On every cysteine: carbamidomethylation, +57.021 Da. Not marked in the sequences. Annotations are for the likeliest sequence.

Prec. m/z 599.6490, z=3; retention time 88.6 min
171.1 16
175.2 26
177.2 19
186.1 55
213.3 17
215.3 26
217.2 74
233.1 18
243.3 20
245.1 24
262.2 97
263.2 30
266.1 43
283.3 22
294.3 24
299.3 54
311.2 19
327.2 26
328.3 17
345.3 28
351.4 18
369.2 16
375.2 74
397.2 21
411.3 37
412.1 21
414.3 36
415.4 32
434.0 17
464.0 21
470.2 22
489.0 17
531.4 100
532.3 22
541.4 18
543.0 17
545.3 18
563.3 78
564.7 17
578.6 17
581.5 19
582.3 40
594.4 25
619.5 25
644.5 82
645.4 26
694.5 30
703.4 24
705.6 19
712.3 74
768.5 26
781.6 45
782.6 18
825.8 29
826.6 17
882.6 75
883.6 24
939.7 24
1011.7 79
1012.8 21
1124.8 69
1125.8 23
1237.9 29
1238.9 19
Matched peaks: y1 +R = 175.2; y3 +VA = 345.3; y5 +GE = 531.4; y6 +L = 644.5; y7 +H = 781.6; y8 +T = 882.6; y9 +E = 1011.7; y10 +L = 1124.8; y11 +I = 1237.9; y11(2+) = 619.5; y13(2+) +GQ = 712.3; y15(2+) +NL = 825.8; b2 +M[Oxidation]N = 262.2; b3 +L = 375.2; b2-NH3 = 245.1; b4-H2O = 414.3; y14(2+) or b7-H2O = 768.5; y5 M+1 = 532.3; y6 M+1 = 645.4; y7 M+1 = 782.6; y8 M+1 = 883.6; y9 M+1 = 1012.8; y10 M+1 = 1125.8; y11 M+1 = 1238.9
Call: M[Oxidation]NLGQILETHLGEVAR
Est. probability: 99%
Could also be: none
Modifications: oxidation on M1 | Formula: C76H129N23O25S | Calculated mass: 1795.9251 Da | Share of listed intensity explained: 50% | Protein's organism: Deinococcus radiodurans | Residues whose order the peaks leave open: G4-Q5, G12-E13, V14-A15

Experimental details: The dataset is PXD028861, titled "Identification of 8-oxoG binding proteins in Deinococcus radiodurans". The sample material stems from Deinococcus radiodurans R1 = ATCC 13939 = DSM 20539. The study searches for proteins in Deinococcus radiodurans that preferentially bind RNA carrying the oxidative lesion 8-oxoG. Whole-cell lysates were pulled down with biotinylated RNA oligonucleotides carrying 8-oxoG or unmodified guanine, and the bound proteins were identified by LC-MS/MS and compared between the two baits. Recorded for this sample: strain: R1 (ATCC 13939); material: whole-cell lysate; genotype: wild type; treatment: 8-oxoG-modified RNA bait; medium: TGY; time: harvested at OD600 0.8; extract: RNA affinity pull-down eluate. Proteins were proteolysed with trypsin. Peptide fragmentation: HCD. Expect fragment mass errors of up to 0.5 m/z.